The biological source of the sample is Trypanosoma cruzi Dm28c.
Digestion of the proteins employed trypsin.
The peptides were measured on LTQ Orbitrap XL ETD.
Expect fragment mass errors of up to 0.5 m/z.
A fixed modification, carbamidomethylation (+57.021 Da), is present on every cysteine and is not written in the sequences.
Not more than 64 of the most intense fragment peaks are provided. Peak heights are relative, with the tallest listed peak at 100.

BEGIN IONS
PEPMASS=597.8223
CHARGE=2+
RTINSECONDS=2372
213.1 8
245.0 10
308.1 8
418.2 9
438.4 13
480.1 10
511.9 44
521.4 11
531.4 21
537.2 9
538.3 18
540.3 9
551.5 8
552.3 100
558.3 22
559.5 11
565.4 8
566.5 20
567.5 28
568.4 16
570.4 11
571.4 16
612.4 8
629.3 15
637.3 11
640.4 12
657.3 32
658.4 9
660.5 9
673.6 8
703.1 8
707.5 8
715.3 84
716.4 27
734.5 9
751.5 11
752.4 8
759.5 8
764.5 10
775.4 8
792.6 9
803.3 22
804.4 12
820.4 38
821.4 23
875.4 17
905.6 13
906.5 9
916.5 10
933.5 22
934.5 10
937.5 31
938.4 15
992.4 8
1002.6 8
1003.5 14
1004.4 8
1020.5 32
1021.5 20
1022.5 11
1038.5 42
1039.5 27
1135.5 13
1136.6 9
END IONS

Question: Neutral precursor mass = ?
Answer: The value is 1193.630 Da, the product of (m/z − 1.00728) and 2.

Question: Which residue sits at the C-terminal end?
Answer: Arginine, i.e. R.

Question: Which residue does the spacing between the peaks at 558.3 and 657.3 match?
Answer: A difference of 99.0 is observed; it matches valine (V), residue mass 99.1.

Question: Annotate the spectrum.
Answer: {"y4": 538.3, "y5 +V": 637.3, "y6 +N": 751.5, "y7 +W": 937.5, "y8 +T": 1038.5, "b4": 558.3, "b5 +V": 657.3, "b6 +Y": 820.4, "b7 +I": 933.5, "b8 +S": 1020.5, "b4-H2O": 540.3, "b5-NH3": 640.4, "b6-NH3": 803.3, "b7-NH3": 916.5, "b8-H2O": 1002.6, "b8-NH3": 1003.5, "a5": 629.3, "a8": 992.4, "b5 13C": 658.4, "b6-NH3 13C": 804.4, "b6 13C": 821.4, "b7 13C": 934.5, "y7 13C": 938.4, "b8-NH3 13C": 1004.4, "y8 13C": 1039.5}

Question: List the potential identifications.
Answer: RTWNVYISR, 0.99

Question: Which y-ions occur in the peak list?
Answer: y4, y5, y6, y7 and y8.

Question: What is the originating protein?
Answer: Histone H2B (C4B63_303g7, A0A2V2UH81), residues 24 to 32 (not unique: other genes encoding it, 3).

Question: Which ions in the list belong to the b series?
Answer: b4, b5, b6, b7 and b8.

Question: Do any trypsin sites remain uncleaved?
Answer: Number missed: 1, directly after R1.